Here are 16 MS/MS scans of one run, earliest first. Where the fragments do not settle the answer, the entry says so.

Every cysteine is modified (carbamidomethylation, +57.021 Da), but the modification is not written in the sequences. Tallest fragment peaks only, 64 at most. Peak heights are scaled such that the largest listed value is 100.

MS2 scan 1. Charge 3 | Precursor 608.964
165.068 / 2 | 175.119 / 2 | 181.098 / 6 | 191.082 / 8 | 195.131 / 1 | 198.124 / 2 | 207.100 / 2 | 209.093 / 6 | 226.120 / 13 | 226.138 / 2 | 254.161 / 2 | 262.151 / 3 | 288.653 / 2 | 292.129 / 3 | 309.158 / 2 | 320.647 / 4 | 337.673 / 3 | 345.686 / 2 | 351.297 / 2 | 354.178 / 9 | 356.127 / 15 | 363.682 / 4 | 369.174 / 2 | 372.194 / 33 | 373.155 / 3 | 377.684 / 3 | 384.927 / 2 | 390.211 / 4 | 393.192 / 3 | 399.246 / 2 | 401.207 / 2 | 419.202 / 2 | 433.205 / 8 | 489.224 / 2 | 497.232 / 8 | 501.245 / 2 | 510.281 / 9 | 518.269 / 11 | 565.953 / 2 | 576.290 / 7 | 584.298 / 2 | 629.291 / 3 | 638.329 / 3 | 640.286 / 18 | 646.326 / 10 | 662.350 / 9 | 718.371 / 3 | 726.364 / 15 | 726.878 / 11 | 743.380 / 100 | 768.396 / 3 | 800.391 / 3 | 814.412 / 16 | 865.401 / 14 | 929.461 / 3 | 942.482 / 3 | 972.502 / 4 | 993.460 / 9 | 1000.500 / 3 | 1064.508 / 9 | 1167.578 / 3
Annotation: 175.119 -> y1 +R | 262.151 -> y2 +S | 390.211 -> y3 +Q | 518.269 -> y4 +Q | 646.326 -> y5 +Q | 743.380 -> y6 +P | 372.194 -> y6++ | 814.412 -> y7 +A | 942.482 -> y8 +Q | 1167.578 -> y10 +PQ | 584.298 -> y10++ | 662.350 -> y11++ +R | 565.953 -> y14+++ +PM[Oxidation]Q | 501.245 -> y4-NH3 | 629.291 -> y5-NH3 | 363.682 -> y6-NH3++ | 209.093 -> b2-H2O | 356.127 -> b3-H2O | 640.286 -> b5-H2O | 320.647 -> b5-H2O++ | 369.174 -> b6-H2O++ | 865.401 -> b7-H2O | 433.205 -> b7-H2O++ | 993.460 -> b8-H2O | 497.232 -> b8-H2O++ | 1064.508 -> b9-H2O | 198.124 -> int PQ-CO | 226.120 -> int PQ | 254.161 -> int RP | 354.178 -> int PQQ | 373.155 -> int PM[Oxidation]Q | 510.281 -> int QRPQ
Match: EPM[Oxidation]QRPQQAPQQQSR - 99%

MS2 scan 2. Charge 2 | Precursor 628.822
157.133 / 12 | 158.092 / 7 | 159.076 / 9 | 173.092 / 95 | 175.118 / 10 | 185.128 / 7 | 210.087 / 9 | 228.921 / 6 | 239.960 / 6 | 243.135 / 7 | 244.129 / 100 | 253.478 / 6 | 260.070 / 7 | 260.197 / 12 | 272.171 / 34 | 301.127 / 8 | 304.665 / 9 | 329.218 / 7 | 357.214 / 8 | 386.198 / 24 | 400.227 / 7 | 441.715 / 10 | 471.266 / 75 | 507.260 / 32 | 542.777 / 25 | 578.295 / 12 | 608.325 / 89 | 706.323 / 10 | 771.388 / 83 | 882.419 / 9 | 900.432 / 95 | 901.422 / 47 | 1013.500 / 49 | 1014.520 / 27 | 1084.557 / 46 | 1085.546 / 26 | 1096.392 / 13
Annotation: 175.118 -> y1 +R | 272.171 -> y2 +P | 400.227 -> y3 +Q | 471.266 -> y4 +A | 608.325 -> y5 +H | 304.665 -> y5++ | 771.388 -> y6 +Y | 386.198 -> y6++ | 900.432 -> y7 +E | 507.260 -> y8++ +L | 1084.557 -> y9 +A | 542.777 -> y9++ | 578.295 -> y10++ +A | 173.092 -> b2 +TA | 244.129 -> b3 +A | 357.214 -> b4 +L | 158.092 -> y1-NH3 | 882.419 -> y7-H2O | 441.715 -> y7-H2O++ | 329.218 -> a4 | 157.133 -> int AL-CO | 185.128 -> int AL | 243.135 -> int LE | 301.127 -> int YH
Match: TAALEYHAQPR - 99%

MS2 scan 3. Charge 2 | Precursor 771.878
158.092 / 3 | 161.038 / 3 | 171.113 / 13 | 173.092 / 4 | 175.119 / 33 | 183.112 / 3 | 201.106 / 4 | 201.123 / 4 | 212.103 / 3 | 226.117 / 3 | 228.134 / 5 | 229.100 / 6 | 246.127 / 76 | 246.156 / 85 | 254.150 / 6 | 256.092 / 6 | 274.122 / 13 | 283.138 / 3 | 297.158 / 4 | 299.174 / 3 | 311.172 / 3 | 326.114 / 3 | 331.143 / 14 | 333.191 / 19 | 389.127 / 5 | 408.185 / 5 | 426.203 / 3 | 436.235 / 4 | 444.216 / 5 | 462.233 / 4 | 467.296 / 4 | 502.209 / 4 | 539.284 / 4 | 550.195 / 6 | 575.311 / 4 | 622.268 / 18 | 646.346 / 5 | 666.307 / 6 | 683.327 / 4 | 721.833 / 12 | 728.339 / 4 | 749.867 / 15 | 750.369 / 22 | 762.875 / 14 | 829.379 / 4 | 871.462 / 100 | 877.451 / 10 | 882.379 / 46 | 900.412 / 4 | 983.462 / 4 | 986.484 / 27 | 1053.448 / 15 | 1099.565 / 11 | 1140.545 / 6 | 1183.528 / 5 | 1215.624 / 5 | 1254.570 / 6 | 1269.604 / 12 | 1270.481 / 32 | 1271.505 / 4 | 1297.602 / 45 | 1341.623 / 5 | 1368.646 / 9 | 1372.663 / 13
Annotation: none
Match: unassigned

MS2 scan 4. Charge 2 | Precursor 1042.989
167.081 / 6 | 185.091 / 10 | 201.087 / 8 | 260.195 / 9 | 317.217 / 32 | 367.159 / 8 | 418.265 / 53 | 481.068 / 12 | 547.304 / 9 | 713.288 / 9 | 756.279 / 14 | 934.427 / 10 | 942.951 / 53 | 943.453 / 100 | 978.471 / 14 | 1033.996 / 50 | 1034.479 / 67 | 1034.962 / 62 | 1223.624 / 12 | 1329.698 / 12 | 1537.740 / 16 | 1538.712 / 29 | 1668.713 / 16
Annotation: 260.195 -> y2 +IK | 317.217 -> y3 +G | 418.265 -> y4 +T | 547.304 -> y5 +E | 1329.698 -> y13 | 1537.740 -> y15 +AD[Cation:Na] | 942.951 -> y18++ +PSY | 978.471 -> y19++ +A | 201.087 -> b2 +EA | 756.279 -> b7 | 934.427 -> y18-NH3++ | 367.159 -> b4-H2O | 1033.996 -> parent-H2O++ | 1034.479 -> parent-NH3++ | 167.081 -> int PS-H2O | 185.091 -> int PS | 943.453 -> y18++ iso1
Match: EAPSYADQAGGNELLETGIK with a sodium ion in place of a proton (+21.982 Da); the site is not settled - 40%

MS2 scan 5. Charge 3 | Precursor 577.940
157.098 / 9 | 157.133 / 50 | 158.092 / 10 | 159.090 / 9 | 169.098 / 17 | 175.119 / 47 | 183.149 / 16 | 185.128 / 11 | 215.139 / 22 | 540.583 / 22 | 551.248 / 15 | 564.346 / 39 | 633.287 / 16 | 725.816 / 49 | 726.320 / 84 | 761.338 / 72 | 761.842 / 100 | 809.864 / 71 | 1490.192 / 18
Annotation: 175.119 -> y1 +R | 551.248 -> y10++ | 725.816 -> y12++ +WY | 761.338 -> y13++ +A | 809.864 -> y14++ +P | 158.092 -> y1-NH3 | 183.149 -> a2 | 157.098 -> int VG | 169.098 -> int PA | 159.090 -> imm W | 726.320 -> y12++ iso1 | 761.842 -> y13++ iso1
Match: IPAWYDEAGNVYVGR with a sodium ion in place of a proton (+21.982 Da) (unlocalised) - 40%

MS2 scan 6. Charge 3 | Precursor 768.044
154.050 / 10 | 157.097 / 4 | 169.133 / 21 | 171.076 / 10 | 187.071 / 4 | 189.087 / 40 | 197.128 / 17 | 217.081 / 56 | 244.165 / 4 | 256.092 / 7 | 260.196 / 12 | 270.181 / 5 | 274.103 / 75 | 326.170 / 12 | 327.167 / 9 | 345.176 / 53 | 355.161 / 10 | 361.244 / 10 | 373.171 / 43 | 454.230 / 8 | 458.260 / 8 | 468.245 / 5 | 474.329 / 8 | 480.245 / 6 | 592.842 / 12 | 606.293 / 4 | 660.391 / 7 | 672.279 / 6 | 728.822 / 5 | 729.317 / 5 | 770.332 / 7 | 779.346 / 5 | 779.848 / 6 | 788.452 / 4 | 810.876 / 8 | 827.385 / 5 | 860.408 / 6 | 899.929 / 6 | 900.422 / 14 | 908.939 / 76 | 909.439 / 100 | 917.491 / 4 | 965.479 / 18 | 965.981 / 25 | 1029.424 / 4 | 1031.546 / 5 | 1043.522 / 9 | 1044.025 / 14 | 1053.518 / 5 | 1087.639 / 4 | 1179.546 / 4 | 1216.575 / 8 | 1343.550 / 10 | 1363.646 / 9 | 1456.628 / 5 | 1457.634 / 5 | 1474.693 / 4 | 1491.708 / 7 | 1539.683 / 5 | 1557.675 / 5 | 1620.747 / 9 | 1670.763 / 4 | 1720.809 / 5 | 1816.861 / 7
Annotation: 260.196 -> y2 +IK | 361.244 -> y3 +T | 474.329 -> y4 +L | 660.391 -> y6 +GE | 788.452 -> y7 +Q | 1053.518 -> y9 +NE[Cation:Na] | 1216.575 -> y10 +Y | 1491.708 -> y12 +QF | 1620.747 -> y13 +E | 810.876 -> y13++ | 860.408 -> y14++ +V | 1816.861 -> y15 +P | 908.939 -> y15++ | 965.479 -> y16++ +I | 1043.522 -> y18++ +GV | 217.081 -> b2 +SE | 274.103 -> b3 +G | 373.171 -> b4 +V | 1363.646 -> b12 | 899.929 -> y15-H2O++ | 900.422 -> y15-NH3++ | 256.092 -> b3-H2O | 355.161 -> b4-H2O | 468.245 -> b5-H2O | 189.087 -> a2 | 345.176 -> a4 | 157.097 -> int GV | 169.133 -> int PV-CO | 187.071 -> int EG | 197.128 -> int PV | 270.181 -> int GVI | 326.170 -> int PVE | 454.230 -> int PVEQ | 909.439 -> y15++ iso1 | 965.981 -> y16++ iso1 | 1044.025 -> y18++ iso1
Match: SEGVIPVEQFYNEQGELTIK with a sodium ion in place of a proton (+21.982 Da); the site is not settled - 90%

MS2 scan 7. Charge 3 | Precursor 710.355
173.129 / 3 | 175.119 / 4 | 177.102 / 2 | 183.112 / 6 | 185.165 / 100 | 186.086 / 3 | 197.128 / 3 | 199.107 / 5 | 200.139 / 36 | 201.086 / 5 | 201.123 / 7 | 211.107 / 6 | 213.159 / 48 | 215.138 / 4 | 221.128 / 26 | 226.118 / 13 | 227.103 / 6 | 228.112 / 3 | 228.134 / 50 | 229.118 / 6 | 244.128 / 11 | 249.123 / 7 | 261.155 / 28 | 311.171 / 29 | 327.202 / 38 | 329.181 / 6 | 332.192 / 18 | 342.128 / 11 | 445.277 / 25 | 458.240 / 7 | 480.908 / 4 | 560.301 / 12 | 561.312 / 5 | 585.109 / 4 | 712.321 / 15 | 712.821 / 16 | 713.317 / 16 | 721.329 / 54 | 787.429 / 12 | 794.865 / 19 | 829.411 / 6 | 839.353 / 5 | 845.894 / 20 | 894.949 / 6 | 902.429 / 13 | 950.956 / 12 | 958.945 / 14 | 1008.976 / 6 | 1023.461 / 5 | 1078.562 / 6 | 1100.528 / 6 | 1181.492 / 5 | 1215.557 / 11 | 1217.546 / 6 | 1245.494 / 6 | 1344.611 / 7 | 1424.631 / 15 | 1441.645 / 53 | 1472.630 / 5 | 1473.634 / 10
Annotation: 261.155 -> y2 +NK | 332.192 -> y3 +A | 445.277 -> y4 +L | 560.301 -> y5 +D | 787.429 -> y7 +NL | 1215.557 -> y10 +D[Cation:Na]YQ | 1344.611 -> y11 +E | 1441.645 -> y12 +P | 721.329 -> y12++ | 794.865 -> y13++ +F | 958.945 -> y16++ +NLT | 213.159 -> b2 +VL | 327.202 -> b3 +N | 244.128 -> y2-NH3 | 1424.631 -> y12-NH3 | 712.321 -> y12-H2O++ | 712.821 -> y12-NH3++ | 185.165 -> a2 | 186.086 -> int AN | 197.128 -> int LT-H2O | 199.107 -> int PE-CO | 200.139 -> int LN-CO | 201.123 -> int LD-CO | 215.138 -> int LT | 221.128 -> int TF-CO | 227.103 -> int PE | 228.134 -> int LN | 229.118 -> int LD | 249.123 -> int TF | 311.171 -> int NLT-H2O | 329.181 -> int NLT | 713.317 -> y12-NH3++ iso1
Match: VLNLTFPEDYQNLDLANK and a sodium ion in place of a proton (+21.982 Da), position not fixed by the fragments - 90%

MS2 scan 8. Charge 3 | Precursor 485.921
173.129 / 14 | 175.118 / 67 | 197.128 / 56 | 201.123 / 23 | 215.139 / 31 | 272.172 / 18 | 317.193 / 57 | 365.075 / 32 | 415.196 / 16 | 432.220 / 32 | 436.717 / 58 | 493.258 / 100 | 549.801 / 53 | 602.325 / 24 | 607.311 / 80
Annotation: none
Match: unassigned

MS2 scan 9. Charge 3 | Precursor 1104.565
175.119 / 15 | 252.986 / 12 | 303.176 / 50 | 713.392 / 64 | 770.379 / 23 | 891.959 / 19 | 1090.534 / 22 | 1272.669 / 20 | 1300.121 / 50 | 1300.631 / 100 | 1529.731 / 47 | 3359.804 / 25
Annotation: 175.119 -> y1 +R | 303.176 -> y2 +Q | 713.392 -> y6 | 891.959 -> y15++ | 770.379 -> b7
Match: TAPLHLDSLFPSLDAIPEQYRPDAPIEQR and a sodium ion in place of a proton (+21.982 Da), position not fixed by the fragments - 40%

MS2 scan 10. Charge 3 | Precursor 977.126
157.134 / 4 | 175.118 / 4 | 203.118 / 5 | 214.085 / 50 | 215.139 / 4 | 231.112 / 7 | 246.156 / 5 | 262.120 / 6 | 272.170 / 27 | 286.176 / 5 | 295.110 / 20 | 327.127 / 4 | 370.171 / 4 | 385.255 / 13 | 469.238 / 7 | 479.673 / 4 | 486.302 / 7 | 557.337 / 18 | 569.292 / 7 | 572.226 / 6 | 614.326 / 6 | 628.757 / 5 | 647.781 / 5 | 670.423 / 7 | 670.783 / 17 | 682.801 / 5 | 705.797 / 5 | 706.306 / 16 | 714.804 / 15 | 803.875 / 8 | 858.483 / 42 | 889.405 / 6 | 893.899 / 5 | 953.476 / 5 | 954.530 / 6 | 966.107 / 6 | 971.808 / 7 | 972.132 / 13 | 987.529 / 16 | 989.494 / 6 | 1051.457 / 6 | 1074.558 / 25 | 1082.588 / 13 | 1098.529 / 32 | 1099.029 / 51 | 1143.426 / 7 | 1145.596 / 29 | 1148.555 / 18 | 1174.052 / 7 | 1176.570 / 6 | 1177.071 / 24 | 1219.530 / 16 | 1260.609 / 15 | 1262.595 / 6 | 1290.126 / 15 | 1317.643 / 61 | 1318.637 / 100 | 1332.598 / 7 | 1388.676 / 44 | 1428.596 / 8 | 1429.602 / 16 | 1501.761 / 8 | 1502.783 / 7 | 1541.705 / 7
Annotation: 175.118 -> y1 +R | 272.170 -> y2 +P | 385.255 -> y3 +L | 486.302 -> y4 +T | 557.337 -> y5 +A | 670.423 -> y6 +L | 858.483 -> y8 +GM | 987.529 -> y9 +E | 1074.558 -> y10 +S | 1145.596 -> y11 +A | 1260.609 -> y12 +D | 1317.643 -> y13 +G | 1388.676 -> y14 +A | 1501.761 -> y15 +I | 1098.529 -> y22++ | 1176.570 -> y24++ +GV | 295.110 -> b2 +FM[Oxidation] | 1143.426 -> b11 | 1428.596 -> b14 +ITA | 231.112 -> b2-CH4SO | 215.139 -> int IT | 286.176 -> int ITA | 1099.029 -> y22++ iso1
Match: FM[Oxidation]GPEGVGNSEITAIAGDASEGMLATLPR plus a sodium ion in place of a proton (+21.982 Da), site not determined - 90%

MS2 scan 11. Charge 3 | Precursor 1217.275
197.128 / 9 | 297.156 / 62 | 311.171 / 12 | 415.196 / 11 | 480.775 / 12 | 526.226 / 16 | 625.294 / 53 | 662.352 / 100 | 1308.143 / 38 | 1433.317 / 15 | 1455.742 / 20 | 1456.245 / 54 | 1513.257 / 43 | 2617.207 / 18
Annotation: 662.352 -> y6 | 1308.143 -> y24++ | 1455.742 -> y27++ +PVV | 526.226 -> b6 | 625.294 -> b7 +V | 197.128 -> int PV | 297.156 -> int PAQ | 311.171 -> int VNP | 1456.245 -> y27++ iso1
Match: GGDPAQVNPVVPVQLIVDHSLAVECGGYDPEAFAK selected as M+1 - 50% or GGDPAQVN[Deamidated]PVVPVQLIVDHSLAVECGGYDPEAFAK - 10%
The extra dalton could be deamidation or an isotope peak.

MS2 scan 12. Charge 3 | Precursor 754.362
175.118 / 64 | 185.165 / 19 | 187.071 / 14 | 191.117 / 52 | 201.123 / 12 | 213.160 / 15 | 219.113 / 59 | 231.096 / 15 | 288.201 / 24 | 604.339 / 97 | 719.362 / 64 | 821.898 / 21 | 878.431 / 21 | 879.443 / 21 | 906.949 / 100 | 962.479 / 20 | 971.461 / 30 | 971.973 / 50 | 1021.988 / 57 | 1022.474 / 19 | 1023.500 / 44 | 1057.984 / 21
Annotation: 175.118 -> y1 +R | 288.201 -> y2 +I | 604.339 -> y6 | 719.362 -> y7 +D | 821.898 -> y15++ | 878.431 -> y16++ +L | 906.949 -> y17++ +G | 971.461 -> y18++ +E | 1021.988 -> y19++ +T | 219.113 -> b2 +FA | 191.117 -> a2 | 187.071 -> int EG | 231.096 -> int TE
Match: FATEGLMQTLADELDGTSAIR with a sodium ion in place of a proton (+21.982 Da); the site is not settled - 40%

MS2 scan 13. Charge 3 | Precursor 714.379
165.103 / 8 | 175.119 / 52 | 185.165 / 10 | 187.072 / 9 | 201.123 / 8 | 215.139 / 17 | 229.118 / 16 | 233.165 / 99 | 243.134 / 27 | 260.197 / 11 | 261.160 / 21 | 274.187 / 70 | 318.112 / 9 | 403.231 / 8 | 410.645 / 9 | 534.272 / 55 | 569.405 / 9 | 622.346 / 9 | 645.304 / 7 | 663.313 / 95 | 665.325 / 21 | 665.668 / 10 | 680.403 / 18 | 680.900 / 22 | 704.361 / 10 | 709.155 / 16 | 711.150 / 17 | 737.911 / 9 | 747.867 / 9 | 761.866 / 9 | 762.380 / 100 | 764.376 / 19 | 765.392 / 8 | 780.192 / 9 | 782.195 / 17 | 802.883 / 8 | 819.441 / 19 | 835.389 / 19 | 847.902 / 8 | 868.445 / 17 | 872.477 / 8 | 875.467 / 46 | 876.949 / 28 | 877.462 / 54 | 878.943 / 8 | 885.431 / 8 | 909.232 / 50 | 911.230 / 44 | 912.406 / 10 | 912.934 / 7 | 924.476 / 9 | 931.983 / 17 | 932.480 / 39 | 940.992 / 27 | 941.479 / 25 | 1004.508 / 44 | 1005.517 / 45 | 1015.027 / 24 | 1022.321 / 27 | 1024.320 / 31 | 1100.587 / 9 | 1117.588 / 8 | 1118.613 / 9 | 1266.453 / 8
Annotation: 260.197 -> y2 +IK | 569.405 -> y5 +PLV | 680.403 -> y12++ | 737.911 -> y13++ +D | 819.441 -> y14++ +Y | 876.949 -> y15++ +D | 940.992 -> y16++ +Q | 261.160 -> b2 +LF | 932.480 -> y8-NH3 | 868.445 -> y15-NH3++ | 931.983 -> y16-H2O++ | 1005.517 -> y17-H2O++ | 233.165 -> a2 | 680.900 -> y12++ iso1
Match: LFQDYDLALLEVNPLVIK, carrying a calcium ion in place of two protons (+37.947 Da) at an undetermined site - 25%

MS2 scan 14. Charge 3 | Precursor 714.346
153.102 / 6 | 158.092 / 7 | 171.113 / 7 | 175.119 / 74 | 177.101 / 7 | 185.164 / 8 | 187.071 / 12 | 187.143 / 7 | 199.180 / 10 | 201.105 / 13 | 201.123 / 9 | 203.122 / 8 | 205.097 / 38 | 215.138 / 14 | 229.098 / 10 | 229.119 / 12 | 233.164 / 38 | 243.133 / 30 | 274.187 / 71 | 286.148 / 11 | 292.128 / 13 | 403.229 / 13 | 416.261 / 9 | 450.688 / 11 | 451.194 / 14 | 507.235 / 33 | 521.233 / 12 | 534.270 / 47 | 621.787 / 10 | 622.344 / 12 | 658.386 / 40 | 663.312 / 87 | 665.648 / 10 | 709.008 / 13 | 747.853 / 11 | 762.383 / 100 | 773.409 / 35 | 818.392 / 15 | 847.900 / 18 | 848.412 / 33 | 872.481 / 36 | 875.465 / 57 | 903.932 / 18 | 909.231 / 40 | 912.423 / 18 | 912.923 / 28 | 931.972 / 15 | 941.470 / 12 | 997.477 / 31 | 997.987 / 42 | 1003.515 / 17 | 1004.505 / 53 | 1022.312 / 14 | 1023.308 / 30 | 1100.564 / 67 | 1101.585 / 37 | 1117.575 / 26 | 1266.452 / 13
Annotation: 175.119 -> y1 +R | 416.261 -> y3 +IQ | 658.386 -> y5 +EI | 773.409 -> y6 +D | 872.481 -> y7 +V | 1003.515 -> y8 +M | 1100.564 -> y9 +P | 847.900 -> y15++ | 912.423 -> y16++ +E | 997.477 -> y18++ +GL | 205.097 -> b2 +FG | 158.092 -> y1-NH3 | 286.148 -> y2-NH3 | 177.101 -> a2 | 912.923 -> y16++ iso1
Match: FGLEGGESLIPMVDEIIQR + a calcium ion in place of two protons (+37.947 Da) (site open) - 90%

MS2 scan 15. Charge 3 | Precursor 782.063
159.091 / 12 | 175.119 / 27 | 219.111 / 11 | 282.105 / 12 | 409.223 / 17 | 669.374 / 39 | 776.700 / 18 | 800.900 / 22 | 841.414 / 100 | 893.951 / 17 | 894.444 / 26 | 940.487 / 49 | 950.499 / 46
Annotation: none
Match: unknown

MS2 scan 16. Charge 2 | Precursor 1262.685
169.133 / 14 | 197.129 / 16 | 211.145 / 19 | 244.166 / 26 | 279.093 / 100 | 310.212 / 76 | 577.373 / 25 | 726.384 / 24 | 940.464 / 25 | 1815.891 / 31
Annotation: 244.166 -> y2 +PK | 1815.891 -> y16 | 211.145 -> b2 +LP | 310.212 -> b3 +V | 577.373 -> b6-H2O | 169.133 -> int PV-CO | 197.129 -> int PV
Match: LPVIATLDELDEAALMQILTEPK selected as M+1 - 60%

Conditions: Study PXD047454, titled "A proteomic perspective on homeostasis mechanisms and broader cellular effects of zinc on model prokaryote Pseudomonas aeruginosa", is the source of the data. Derived from Pseudomonas aeruginosa PAO1. Recorded for this sample: material: cells; medium: M9 minimal medium; time: 16 h (mid-log phase). Proteins were subjected to digestion with trypsin. Instrument: Q Exactive.